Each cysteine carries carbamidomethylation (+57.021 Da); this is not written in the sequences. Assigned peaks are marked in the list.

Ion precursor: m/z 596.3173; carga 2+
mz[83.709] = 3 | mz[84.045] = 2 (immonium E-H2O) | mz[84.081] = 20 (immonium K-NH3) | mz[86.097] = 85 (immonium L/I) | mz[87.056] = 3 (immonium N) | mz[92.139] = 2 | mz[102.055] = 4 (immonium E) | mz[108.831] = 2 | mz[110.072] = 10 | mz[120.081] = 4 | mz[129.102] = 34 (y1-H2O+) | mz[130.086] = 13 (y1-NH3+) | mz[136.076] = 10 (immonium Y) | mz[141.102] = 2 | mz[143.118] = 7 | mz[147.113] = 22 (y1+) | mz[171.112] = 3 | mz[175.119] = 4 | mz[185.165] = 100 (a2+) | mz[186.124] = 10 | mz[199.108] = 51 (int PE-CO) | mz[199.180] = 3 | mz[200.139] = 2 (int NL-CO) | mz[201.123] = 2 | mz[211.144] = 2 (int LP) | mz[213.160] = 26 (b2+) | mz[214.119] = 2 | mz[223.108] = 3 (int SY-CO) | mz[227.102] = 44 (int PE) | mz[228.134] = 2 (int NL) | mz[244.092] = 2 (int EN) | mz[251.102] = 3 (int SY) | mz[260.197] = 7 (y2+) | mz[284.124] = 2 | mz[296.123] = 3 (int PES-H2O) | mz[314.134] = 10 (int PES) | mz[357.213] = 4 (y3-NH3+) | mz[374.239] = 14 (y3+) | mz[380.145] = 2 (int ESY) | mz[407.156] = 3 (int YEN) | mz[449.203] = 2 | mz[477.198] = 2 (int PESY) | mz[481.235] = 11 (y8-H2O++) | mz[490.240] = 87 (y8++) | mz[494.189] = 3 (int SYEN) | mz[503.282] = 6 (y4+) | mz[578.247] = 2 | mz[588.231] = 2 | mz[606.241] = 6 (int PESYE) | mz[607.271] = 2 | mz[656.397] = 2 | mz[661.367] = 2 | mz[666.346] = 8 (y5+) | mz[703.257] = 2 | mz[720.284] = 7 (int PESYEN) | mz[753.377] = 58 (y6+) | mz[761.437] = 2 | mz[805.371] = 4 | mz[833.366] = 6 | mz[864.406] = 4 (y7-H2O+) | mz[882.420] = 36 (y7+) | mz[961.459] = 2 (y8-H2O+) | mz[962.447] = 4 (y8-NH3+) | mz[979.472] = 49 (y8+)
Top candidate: VLPESYENLK - 99%
Modified residues: none
Formula: C54H86N12O18
Share of listed intensity explained: 90%
Bonds covered: 8 of 9
Precursor neutral mass: 1190.620 Da

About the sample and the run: Experimental condition: organism: SEM1b microbial consortium (Ruminiclostridium thermocellum, Coprothermobacter proteolyticus, Methanothermobacter thermautotrophicus and others); material: cells from culture; medium: spruce cellulose medium; time: 23 h. Digestion: trypsin. Peptides were fragmented with HCD and the spectra were recorded on Q Exactive.